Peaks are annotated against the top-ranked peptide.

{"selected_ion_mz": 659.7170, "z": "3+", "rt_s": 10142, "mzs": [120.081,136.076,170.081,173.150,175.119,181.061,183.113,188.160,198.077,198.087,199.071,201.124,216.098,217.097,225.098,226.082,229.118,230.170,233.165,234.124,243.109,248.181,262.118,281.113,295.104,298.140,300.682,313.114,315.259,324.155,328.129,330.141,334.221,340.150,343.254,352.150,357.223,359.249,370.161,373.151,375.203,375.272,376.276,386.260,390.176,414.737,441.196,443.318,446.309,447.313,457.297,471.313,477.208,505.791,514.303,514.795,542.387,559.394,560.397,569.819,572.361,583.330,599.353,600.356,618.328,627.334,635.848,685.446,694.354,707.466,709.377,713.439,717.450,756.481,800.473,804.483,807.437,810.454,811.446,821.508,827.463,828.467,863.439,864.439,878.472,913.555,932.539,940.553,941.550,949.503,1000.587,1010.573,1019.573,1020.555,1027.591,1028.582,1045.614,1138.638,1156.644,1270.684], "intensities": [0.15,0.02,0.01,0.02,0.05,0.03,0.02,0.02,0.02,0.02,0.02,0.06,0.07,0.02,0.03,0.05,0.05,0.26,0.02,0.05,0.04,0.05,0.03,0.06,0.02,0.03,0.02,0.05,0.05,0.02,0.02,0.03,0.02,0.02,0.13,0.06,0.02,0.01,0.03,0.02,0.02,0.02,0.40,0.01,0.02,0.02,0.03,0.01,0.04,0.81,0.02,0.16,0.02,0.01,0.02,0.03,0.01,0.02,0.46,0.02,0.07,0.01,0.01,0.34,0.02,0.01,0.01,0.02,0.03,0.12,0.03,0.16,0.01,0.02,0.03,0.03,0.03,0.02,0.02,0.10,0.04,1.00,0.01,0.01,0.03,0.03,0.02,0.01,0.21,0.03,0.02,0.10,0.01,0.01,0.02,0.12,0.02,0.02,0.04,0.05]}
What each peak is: 376.276 (y1 +K[+229.1629]), 447.313 (y2 +A), 560.397 (y3 +L), 707.466 (y4 +F), 821.508 (y5 +N), 343.254 (b1 +[+229.1629]-L), 471.313 (b2 +Q), 600.356 (b3 +E), 713.439 (b4 +L), 828.467 (b5 +D), 941.550 (b6 +L), 1028.582 (b7 +S), 1156.644 (b8 +Q), 1270.684 (b9 +N), 359.249 (y1-NH3), 542.387 (y3-H2O), 804.483 (y5-NH3), 932.539 (y6-NH3), 1019.573 (y7-NH3), 583.330 (b3-NH3), 810.454 (b5-H2O), 811.446 (b5-NH3), 1010.573 (b7-H2O), 1138.638 (b8-H2O), 315.259 (a1), 443.318 (a2), 572.361 (a3), 685.446 (a4), 800.473 (a5), 913.555 (a6), 1000.587 (a7), 183.113 (internal LS-H2O), 198.087 (internal SQ-H2O), 201.124 (internal LS), 216.098 (internal SQ), 229.118 (internal LD), 234.124 (internal NF-CO), 243.109 (internal QN), 262.118 (internal NF), 330.141 (internal SQN), 375.203 (internal NFL), 390.176 (internal QNF), 477.208 (internal SQNF), 120.081 (F immonium), 230.170 (tag ion)
Putative peptide: [+229.1629]-LQELDLSQNFLAK[+229.1629], 0.99
Molecular formula: C84[13C]8H151N19[15N]2O26
Monoisotopic mass: 1976.1348 Da
Error: -2.9 ppm
From protein: Toll-like receptor 7 (TLR7, Q9NYK1)

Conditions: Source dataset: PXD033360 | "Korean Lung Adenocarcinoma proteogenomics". Sample origin: Homo sapiens. The sample: material: lung tissue; clinical group: never-smoker lung adenocarcinoma without EGFR or ALK alteration; extract: tryptic peptides, high-pH reversed-phase fraction, global proteome; fraction: 12. Protease: trypsin. Spectra were recorded on Q Exactive using HCD fragmentation.